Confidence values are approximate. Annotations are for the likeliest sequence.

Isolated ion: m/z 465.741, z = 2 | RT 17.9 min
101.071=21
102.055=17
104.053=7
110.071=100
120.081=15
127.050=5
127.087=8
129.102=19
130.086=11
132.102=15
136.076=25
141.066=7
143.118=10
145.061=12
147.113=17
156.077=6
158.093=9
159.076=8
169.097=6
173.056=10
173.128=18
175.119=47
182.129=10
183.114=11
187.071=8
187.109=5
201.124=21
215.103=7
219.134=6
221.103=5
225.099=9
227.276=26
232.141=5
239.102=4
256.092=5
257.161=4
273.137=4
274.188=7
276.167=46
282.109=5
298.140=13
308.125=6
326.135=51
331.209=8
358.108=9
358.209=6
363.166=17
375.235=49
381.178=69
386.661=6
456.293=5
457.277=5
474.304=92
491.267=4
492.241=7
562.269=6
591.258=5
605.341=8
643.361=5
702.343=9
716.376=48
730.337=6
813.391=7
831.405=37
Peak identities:
474.30	y4
326.14	b3
375.24	y3
716.38	y6
175.12	y1
831.41	y7
298.14	a3
358.11	int. DE(-18.01)M
158.09	y1-NH3
605.34	y5
215.10	b2
274.19	y2
813.39	y7-H2O
104.05	immonium M
308.13	b3-H2O
358.21	y3-NH3
187.11	a2
456.29	y4-H2O
457.28	y4-NH3
257.16	y2-NH3
Possible peptides:
* VDE(-18.01)MVTVR, probability 90%
Modifications: dehydration on E3; Elemental formula: C39H67N11O13S; Calculated mass: 929.4641 Da; Share of listed intensity explained: 40%; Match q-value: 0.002; Measured neutral mass: 929.467 Da

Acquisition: Enzyme used for proteolysis: trypsin. Method used for fragmentation: HCD.